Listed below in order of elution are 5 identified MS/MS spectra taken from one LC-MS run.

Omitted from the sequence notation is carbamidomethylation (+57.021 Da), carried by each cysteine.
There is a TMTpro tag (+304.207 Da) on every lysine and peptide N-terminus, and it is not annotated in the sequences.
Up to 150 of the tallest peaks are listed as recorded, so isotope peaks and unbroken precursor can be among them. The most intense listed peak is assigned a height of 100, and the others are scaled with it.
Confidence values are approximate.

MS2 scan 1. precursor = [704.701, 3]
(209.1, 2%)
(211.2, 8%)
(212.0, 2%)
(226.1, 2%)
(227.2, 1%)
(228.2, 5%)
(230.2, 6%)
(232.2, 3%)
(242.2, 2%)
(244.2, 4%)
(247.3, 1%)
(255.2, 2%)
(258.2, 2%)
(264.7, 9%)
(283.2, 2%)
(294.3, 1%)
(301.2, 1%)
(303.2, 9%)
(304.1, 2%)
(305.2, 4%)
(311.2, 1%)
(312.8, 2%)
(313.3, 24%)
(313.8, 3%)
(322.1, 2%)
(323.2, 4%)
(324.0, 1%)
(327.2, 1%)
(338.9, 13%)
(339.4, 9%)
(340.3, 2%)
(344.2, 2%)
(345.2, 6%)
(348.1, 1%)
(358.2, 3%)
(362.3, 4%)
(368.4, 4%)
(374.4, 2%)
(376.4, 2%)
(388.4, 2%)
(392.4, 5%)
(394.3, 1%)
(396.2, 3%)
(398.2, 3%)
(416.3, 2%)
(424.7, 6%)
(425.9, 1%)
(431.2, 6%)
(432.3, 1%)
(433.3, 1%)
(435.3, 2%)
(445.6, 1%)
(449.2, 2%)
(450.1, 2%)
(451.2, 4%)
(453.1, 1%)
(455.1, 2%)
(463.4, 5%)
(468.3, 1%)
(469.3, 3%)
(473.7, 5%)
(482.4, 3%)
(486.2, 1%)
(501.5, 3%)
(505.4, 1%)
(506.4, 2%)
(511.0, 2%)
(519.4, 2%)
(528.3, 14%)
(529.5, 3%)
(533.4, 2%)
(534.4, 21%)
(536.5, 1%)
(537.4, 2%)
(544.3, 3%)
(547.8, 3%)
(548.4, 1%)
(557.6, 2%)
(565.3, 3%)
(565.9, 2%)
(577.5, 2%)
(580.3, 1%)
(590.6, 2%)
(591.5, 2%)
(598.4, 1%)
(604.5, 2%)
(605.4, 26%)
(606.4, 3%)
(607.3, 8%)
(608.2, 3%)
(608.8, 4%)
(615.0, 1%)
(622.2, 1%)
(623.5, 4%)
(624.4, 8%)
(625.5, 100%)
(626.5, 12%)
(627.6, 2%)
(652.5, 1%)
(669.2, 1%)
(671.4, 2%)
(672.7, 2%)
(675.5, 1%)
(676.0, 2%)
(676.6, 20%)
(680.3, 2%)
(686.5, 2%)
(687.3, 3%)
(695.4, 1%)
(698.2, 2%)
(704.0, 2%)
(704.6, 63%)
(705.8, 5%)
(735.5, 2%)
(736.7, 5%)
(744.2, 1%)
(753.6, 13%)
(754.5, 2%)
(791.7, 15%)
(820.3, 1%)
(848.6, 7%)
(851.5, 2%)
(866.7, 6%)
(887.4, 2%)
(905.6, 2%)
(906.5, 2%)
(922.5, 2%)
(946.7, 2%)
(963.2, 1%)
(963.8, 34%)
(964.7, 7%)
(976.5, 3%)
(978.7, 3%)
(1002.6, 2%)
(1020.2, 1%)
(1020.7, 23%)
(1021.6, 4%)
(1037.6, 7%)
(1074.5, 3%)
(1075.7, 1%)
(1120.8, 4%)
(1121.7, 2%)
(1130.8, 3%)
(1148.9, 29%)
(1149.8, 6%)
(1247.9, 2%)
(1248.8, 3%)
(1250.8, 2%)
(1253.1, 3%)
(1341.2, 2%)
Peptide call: SAAAADGGDQPLQPPGAAGR via the M+1 peak
Estimated confidence: 99%
Competing matches: -
Matched intensity: 52%
Neutral mass: 2111.081 Da (M+1 peak)
Residues whose order the peaks leave open: G7-D9, P15-G16, G19-R20
Fragment ions:
232.2: y2
303.2: y3
374.4: y4
528.3: y6
264.7: y6²⁺
625.5: y7
313.3: y7²⁺
753.6: y8
866.7: y9
963.8: y10
482.4: y10²⁺
392.4: b1
463.4: b2
534.4: b3
605.4: b4
676.6: b5
338.9: b5²⁺
791.7: b6
1020.7: b9
1148.9: b10
529.5: y6 isotope
606.4: b4 isotope
626.5: y7 isotope
754.5: y8 isotope
964.7: y10 isotope
1021.6: b9 isotope
1149.8: b10 isotope

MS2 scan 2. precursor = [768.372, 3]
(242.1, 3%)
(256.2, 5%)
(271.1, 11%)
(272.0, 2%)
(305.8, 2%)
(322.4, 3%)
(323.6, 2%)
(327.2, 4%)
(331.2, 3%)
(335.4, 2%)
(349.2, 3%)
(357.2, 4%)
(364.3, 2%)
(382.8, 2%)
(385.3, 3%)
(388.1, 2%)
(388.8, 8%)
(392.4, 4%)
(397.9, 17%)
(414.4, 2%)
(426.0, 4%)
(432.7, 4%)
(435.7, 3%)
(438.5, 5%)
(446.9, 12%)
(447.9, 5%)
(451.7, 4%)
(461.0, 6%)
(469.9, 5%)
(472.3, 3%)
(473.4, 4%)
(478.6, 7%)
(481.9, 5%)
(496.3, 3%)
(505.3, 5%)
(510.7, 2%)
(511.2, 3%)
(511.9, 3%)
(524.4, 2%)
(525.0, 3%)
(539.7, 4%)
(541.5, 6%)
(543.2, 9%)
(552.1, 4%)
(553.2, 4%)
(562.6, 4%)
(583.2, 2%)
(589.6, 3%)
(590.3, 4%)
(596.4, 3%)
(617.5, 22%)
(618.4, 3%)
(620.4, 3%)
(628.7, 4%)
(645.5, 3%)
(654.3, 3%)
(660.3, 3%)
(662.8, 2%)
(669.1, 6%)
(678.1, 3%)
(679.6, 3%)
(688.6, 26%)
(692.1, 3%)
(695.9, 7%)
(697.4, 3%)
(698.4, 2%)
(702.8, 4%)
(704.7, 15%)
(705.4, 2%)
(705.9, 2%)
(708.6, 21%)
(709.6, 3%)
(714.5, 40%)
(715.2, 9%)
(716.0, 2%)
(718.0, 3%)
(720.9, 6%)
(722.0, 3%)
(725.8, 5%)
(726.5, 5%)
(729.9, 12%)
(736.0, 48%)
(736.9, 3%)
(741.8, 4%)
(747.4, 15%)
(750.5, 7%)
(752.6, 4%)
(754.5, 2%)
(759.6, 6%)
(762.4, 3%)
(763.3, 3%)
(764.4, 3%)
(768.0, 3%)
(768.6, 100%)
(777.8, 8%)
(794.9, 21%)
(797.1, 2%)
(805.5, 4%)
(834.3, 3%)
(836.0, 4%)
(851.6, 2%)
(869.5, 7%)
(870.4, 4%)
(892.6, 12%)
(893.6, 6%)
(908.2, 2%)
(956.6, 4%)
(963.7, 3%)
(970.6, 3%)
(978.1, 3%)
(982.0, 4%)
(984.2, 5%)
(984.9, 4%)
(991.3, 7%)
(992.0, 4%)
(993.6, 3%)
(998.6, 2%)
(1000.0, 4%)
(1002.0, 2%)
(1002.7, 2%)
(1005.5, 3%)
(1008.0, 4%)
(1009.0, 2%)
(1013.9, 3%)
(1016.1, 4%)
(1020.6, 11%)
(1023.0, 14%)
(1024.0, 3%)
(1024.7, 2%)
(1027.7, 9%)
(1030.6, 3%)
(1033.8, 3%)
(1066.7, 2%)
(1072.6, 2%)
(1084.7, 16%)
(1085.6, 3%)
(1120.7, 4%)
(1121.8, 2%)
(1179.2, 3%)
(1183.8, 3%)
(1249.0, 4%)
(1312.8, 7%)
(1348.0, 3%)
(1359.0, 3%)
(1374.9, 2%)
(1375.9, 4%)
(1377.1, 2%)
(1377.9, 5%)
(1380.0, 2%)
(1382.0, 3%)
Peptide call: SM[Oxidation]GTGDSAGVEVPSS[Phospho]PLRR
Estimated confidence: 85%
Competing matches: SM[Oxidation]GTGDSAGVEVPS[Phospho]SPLRR (10%)
Matched intensity: 21%
Neutral mass: 2302.094 Da
Residues whose order the peaks leave open: M2-G3, T4-G5, S7-A8, P13-S14, P16-R19
Fragment ions for the first candidate:
541.5: y4
708.6: y5
892.6: y7
1120.7: y9
392.4: b1
596.4: b3
754.5: b5
869.5: b6
1027.7: b8
1084.7: b9
543.2: b9²⁺
1183.8: b10
1312.8: b11
397.9: y7-H3PO4²⁺
552.1: y9-H2O²⁺
669.1: y13-H3PO4²⁺
736.0: precursor-H3PO4³⁺
709.6: y5 isotope
870.4: b6 isotope
1085.6: b9 isotope

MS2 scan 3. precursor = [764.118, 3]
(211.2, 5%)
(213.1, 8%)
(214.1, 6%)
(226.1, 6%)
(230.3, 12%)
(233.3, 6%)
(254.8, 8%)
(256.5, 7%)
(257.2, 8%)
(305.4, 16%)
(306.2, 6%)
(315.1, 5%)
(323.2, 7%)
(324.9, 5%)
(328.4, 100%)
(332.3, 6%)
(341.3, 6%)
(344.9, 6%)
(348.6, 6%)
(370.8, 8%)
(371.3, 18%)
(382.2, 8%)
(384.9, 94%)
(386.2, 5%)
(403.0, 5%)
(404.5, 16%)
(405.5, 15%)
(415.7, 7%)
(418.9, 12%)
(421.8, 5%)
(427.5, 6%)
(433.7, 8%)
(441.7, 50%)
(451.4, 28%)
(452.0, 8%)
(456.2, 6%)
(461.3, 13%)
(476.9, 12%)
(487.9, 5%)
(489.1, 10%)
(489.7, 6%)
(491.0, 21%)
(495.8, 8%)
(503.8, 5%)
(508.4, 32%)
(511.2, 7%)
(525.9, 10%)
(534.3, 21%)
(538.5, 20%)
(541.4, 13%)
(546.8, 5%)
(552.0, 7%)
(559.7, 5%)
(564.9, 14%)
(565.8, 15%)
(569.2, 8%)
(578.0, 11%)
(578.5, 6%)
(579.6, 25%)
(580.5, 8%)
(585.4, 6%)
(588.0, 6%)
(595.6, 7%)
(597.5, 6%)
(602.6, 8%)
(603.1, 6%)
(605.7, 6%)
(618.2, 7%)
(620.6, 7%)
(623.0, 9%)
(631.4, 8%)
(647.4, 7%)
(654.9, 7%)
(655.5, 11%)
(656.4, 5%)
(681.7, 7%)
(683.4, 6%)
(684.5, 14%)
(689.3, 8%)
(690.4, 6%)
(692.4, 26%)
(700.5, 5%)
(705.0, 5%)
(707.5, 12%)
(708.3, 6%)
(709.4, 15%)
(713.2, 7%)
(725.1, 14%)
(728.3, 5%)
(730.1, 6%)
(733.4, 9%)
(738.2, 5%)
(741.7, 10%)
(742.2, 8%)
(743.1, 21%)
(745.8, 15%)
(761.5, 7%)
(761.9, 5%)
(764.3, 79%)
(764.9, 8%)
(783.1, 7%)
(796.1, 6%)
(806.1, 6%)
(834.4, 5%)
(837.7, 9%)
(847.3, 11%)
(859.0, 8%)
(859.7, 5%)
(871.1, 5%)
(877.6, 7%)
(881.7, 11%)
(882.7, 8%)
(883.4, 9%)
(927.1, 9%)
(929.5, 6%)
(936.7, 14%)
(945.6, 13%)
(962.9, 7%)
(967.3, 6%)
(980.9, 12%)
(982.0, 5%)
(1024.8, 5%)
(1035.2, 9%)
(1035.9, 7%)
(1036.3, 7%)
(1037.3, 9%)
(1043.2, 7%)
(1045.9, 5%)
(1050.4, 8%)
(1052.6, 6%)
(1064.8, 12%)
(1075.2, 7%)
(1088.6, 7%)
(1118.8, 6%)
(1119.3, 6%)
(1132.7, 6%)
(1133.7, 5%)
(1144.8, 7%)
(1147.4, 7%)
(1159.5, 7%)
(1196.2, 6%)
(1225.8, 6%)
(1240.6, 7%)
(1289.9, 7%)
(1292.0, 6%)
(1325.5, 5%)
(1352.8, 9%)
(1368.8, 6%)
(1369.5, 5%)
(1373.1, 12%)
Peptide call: VHNLLVSSLDTVQAGK via the M+1 peak
Estimated confidence: 99%
Competing matches: -
Matched intensity: 27%
Neutral mass: 2289.332 Da (M+1 peak)
Residues whose order the peaks leave open: V1-H2, L9-D10, T11-V12, Q13-A14
Fragment ions:
451.4: y1
508.4: y2
707.5: y4
705.0: y11²⁺
761.5: y12²⁺
541.4: b2
328.4: b3²⁺
384.9: b4²⁺
881.7: b5
441.7: b5²⁺
491.0: b6²⁺
578.0: b8²⁺
692.4: b10²⁺
655.5: b3 or y10²⁺
708.3: y4 isotope

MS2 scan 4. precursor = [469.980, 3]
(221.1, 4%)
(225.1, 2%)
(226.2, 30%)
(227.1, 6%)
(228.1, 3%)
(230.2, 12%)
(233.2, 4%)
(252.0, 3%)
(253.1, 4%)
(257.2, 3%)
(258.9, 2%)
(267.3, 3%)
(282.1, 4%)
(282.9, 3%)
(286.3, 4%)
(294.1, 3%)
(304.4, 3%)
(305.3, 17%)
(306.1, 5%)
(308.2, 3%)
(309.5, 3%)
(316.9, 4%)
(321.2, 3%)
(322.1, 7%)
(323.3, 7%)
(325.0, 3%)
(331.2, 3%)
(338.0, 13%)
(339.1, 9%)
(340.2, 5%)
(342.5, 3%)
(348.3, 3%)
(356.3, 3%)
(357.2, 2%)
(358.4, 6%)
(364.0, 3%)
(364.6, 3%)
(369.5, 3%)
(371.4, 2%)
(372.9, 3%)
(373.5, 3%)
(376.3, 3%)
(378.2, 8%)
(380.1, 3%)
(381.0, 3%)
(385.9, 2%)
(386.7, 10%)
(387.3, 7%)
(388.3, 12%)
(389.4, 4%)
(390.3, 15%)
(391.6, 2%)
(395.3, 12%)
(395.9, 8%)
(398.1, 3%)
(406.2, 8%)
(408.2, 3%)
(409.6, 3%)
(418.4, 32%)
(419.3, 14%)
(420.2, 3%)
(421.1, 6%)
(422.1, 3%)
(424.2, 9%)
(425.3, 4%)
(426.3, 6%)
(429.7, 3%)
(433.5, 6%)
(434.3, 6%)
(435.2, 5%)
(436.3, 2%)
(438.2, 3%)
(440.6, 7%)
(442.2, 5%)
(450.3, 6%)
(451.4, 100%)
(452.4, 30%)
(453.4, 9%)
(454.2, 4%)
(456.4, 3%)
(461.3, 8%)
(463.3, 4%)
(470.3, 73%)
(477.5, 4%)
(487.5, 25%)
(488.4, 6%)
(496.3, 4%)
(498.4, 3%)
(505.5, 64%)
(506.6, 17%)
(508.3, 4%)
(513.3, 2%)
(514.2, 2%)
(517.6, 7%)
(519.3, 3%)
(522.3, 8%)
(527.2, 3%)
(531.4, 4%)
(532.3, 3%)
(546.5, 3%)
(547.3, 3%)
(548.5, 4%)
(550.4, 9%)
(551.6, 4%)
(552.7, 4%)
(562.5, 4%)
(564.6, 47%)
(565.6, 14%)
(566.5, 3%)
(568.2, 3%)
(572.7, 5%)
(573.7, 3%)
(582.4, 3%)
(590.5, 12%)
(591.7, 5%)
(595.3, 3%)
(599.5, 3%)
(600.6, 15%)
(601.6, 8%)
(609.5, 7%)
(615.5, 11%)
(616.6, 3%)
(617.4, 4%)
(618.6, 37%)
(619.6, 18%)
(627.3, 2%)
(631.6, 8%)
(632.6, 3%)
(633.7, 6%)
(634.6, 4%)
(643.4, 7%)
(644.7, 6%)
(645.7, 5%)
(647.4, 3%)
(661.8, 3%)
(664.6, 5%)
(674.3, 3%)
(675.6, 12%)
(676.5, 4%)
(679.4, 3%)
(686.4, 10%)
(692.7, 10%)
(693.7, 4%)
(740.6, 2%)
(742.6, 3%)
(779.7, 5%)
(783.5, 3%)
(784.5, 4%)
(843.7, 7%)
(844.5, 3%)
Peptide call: ISIPQIK via the M+1 peak
Estimated confidence: 98%
Competing matches: -
Matched intensity: 43%
Neutral mass: 1406.918 Da (M+1 peak)
Residues whose order the peaks leave open: none
Fragment ions:
451.4: y1
226.2: y1²⁺
564.6: y2
692.7: y3
395.3: y4²⁺
418.4: b1
505.5: b2
618.6: b3
675.6: y3-NH3
487.5: b2-H2O
600.6: b3-H2O
390.3: a1
590.5: a3
452.4: y1 isotope
488.4: b2-H2O isotope
506.6: b2 isotope
565.6: y2 isotope
601.6: b3-H2O isotope
619.6: b3 isotope
676.5: y3-NH3 isotope
693.7: y3 isotope

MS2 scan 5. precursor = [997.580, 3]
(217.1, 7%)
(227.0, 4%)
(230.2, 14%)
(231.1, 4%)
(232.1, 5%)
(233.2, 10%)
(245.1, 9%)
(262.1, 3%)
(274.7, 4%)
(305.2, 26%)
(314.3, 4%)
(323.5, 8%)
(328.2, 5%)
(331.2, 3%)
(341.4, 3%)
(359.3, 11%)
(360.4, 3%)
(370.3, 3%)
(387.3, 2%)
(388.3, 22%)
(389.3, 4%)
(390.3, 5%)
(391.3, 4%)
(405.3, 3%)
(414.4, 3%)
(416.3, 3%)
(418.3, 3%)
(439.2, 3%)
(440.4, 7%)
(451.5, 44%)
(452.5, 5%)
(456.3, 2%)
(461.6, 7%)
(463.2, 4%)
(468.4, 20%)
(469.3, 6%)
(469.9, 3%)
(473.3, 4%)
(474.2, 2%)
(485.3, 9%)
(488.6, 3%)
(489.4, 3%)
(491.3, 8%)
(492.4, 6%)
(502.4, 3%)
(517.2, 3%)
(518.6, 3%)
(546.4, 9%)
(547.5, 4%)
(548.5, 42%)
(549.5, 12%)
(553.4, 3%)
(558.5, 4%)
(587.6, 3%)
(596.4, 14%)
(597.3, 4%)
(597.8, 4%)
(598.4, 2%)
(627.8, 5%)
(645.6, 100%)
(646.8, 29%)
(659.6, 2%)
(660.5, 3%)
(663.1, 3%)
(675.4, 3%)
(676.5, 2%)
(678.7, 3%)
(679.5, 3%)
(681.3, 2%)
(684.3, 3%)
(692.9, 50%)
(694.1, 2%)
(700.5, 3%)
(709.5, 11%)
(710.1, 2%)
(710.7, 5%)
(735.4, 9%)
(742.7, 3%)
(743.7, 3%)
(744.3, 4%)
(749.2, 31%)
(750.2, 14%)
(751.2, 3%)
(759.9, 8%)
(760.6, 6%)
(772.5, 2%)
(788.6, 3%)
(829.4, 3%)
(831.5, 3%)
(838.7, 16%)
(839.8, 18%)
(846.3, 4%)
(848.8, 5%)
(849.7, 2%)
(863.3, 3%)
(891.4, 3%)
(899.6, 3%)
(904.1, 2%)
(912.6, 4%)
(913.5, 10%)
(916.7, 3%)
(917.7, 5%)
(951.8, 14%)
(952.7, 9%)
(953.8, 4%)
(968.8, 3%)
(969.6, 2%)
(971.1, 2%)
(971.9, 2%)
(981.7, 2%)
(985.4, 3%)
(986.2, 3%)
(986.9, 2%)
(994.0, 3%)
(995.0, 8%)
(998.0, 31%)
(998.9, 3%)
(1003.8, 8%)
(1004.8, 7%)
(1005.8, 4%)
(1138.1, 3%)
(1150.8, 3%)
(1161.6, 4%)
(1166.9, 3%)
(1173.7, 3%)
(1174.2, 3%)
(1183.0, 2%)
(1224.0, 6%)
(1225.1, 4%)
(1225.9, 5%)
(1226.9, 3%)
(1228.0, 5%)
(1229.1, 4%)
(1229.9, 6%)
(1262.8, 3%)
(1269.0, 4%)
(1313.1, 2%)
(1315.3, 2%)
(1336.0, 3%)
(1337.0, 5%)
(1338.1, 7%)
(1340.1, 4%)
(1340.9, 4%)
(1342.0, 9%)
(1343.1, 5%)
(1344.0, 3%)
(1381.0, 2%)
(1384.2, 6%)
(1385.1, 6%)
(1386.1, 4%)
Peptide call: YQLEIKIPETYPFNPPK via the M+1 peak
Estimated confidence: 98%
Competing matches: -
Matched intensity: 40%
Neutral mass: 2989.718 Da (M+1 peak)
Residues whose order the peaks leave open: P8-Y11, P12-N14
Fragment ions:
451.5: y1
548.5: y2
645.6: y3
323.5: y3²⁺
1003.8: y6
468.4: b1
596.4: b2
709.5: b3
838.7: b4
951.8: b5
692.9: b6²⁺
749.2: b7²⁺
452.5: y1 isotope
469.3: b1 isotope
549.5: y2 isotope
597.3: b2 isotope
646.8: y3 isotope
952.7: b5 isotope

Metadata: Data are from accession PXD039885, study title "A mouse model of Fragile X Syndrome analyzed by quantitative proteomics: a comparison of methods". Biological source: Mus musculus. Experimental condition: material: cerebellum; tmt mix: wild type and Fmr1 knockout. Enzymatic digestion was performed using trypsin. Fragmentation: HCD; instrument: Orbitrap Eclipse. Fragment m/z values are accurate only to about 0.5.